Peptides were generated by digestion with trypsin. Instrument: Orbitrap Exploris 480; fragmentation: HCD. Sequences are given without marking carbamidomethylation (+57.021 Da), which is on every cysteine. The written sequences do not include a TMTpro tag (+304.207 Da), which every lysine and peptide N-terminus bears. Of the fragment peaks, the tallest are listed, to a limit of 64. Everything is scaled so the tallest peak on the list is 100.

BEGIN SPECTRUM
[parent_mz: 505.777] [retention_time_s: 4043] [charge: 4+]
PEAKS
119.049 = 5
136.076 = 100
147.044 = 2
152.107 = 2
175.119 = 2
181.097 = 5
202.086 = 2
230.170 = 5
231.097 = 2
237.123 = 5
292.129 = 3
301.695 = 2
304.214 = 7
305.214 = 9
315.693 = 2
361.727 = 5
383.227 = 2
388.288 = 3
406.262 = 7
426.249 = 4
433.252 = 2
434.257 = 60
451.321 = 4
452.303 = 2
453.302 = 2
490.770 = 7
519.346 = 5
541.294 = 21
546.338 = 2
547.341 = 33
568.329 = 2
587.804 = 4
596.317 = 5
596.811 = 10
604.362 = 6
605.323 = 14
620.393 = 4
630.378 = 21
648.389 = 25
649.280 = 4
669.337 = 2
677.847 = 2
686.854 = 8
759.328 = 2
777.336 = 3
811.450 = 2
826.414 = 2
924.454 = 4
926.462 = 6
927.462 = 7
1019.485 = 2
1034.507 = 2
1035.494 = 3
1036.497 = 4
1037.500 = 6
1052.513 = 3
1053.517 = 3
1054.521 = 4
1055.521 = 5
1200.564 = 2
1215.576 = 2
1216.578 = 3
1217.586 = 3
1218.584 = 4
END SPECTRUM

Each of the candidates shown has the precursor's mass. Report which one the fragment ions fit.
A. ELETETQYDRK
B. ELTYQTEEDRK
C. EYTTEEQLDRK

Selected: B, ELTYQTEEDRK. Matches (b and y ions) = 5 for A, 12 for B and 4 for C.

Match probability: 99%
Fragment assignments: y1 +K = 451.321, y2^2 +R = 304.214, y3^2 +D = 361.727, y4^2 +E = 426.249, y5^2 +E = 490.770, y6^2 +T = 541.294, y7^2 +Q = 605.323, y8^2 +Y = 686.854, b1 +E = 434.257, b2 +L = 547.341, b3 +T = 648.389, b4 +Y = 811.450, y7-H2O^2 = 596.317, y7-NH3^2 = 596.811, y8-H2O^2 = 677.847, b3-H2O = 630.378, a1 = 406.262, a2 = 519.346, a3 = 620.393, int TE = 231.097, int YQ = 292.129, immonium Y = 136.076, cleaved tag = 305.214